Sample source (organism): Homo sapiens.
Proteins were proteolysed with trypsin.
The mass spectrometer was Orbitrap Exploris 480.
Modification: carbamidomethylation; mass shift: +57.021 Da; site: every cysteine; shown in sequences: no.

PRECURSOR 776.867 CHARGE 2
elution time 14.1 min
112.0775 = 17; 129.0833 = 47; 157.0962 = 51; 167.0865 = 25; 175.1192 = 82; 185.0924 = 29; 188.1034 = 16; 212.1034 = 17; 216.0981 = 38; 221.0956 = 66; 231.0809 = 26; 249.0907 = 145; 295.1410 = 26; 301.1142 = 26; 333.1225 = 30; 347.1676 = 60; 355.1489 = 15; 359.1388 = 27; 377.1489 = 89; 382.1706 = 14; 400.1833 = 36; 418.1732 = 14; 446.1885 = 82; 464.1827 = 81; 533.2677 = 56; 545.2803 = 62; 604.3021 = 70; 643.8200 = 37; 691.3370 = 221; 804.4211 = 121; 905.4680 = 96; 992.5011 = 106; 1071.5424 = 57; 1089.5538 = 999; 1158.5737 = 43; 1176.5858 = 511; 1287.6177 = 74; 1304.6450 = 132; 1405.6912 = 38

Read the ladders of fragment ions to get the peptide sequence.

From precursor m/z 776.867 and charge 2+, the neutral mass comes to 1551.719 Da.

The y ions, taken from the C-terminus, build up from water plus a proton (19.018):
y1 175.1192: +156.1014 = R
y3 347.1676: +172.0484 = a gap that may be D + G (this step gives no order)
y5 533.2677: +186.1001 = a gap that may be S + V (this step gives no order)
y6 604.3021: +71.0344 = A
y7 691.3370: +87.0349 = S
y8 804.4211: +113.0841 = L/I
y9 905.4680: +101.0469 = T
y10 992.5011: +87.0331 = S
y11 1089.5538: +97.0527 = P
y12 1176.5858: +87.0320 = S
y13 1304.6450: +128.0592 = Q
y14 1405.6912: +101.0462 = T
Delta mass, final y ion to intact peptide (MH+): 147.04 = M(+15.99)

The b series is read from the N-terminus and starts from a proton (1.007):
b2 249.0907: +248.0834 = a gap that may be M(+15.99) + T (this step gives no order)
b3 377.1489: +128.0582 = Q
b4 464.1827: +87.0338 = S

What the steps support is M[Oxidation]TQSPSTLSA[186.1001 Da][172.0484 Da]R; they leave the rest open. Leu and Ile weigh the same, so both are written L.

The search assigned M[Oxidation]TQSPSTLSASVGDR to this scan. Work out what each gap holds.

SV weighs 186.100, for the gap of 186.1001.
GD weighs 172.048, for the gap of 172.0484.
Calculated mass 1551.720 Da; observed 1551.719 Da.

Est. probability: 0.99
Peaks accounted for: y1 +R 175.1192, y3 +GD 347.1676, y5 +SV 533.2677, y6 +A 604.3021, y7 +S 691.3370, y8 +L 804.4211, y9 +T 905.4680, y10 +S 992.5011, y11 +P 1089.5538, y11^2+ 545.2803, y12 +S 1176.5858, y13 +Q 1304.6450, y14 +T 1405.6912, b2 +M[Oxidation]T 249.0907, b3 +Q 377.1489, b4 +S 464.1827, y11-18 1071.5424, y12-18 1158.5737, y13-17 1287.6177, y13-18^2+ 643.8200, b2-64 185.0924, b2-18 231.0809, b3-18 359.1388, b4-64 400.1833, a2 221.0956, internal VG 157.0962, internal QS-28 188.1034, internal QS 216.0981